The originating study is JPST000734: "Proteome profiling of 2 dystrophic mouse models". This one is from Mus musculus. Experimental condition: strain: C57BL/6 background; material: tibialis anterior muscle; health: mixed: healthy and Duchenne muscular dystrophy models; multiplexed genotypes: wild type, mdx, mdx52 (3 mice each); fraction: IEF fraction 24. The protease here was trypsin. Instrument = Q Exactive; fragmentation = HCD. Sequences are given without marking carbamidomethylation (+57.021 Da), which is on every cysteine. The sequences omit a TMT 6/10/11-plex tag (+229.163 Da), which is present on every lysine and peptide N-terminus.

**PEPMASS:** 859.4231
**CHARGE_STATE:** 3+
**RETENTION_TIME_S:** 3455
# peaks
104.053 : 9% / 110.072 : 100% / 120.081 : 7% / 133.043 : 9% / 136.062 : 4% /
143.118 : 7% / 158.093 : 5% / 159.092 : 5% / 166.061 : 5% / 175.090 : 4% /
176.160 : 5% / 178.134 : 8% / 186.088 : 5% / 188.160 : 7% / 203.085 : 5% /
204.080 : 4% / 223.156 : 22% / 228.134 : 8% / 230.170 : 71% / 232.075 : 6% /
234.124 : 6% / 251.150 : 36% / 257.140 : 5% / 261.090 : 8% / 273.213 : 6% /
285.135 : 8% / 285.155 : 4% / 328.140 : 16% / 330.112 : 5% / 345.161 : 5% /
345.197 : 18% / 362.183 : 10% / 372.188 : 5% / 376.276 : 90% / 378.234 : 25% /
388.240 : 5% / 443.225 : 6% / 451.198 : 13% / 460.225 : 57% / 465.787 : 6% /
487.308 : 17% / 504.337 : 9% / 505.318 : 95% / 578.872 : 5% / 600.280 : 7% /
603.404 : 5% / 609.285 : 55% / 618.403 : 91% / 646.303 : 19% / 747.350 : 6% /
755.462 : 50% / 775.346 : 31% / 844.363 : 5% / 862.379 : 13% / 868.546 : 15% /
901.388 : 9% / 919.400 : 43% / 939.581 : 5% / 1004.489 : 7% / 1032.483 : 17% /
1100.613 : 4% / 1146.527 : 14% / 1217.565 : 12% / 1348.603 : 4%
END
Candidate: DDWESGLNAMECALHLEK (confidence 99%)
Molecular formula: C105[13C]8H176N26[15N]2O36S2
Calculated monoisotopic mass: 2575.2453 Da
Precursor error: +0.9 ppm
Explained intensity: 82%
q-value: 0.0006
Protein match: Ferritin heavy chain (Fth1, P09528)
Location: 92-109
Organism: Mus musculus
Order not shown by the fragments: E11-C12
Ion assignments:
376.276	y1
505.318	y2
618.403	y3
755.462	y4
378.234	y4(2+)
868.546	y5
939.581	y6
345.197	b1
460.225	b2
646.303	b3
775.346	b4
862.379	b5
919.400	b6
1032.483	b7
1146.527	b8
1217.565	b9
1348.603	b10
487.308	y2-18
844.363	b5-18
901.388	b6-18
747.350	a4
1004.489	a7
158.093	internal NA-28
175.090	internal AM-28
186.088	internal NA
203.085	internal AM
204.080	internal CA-28
223.156	internal LH-28
228.134	internal LN
232.075	internal CA
251.150	internal LH
261.090	internal ME
285.155	internal GLN
345.161	internal CAL
372.188	internal SGLN
104.053	Imm-M
110.072	Imm-H
133.043	Imm-C(cam)
159.092	Imm-W
230.170	cleaved tag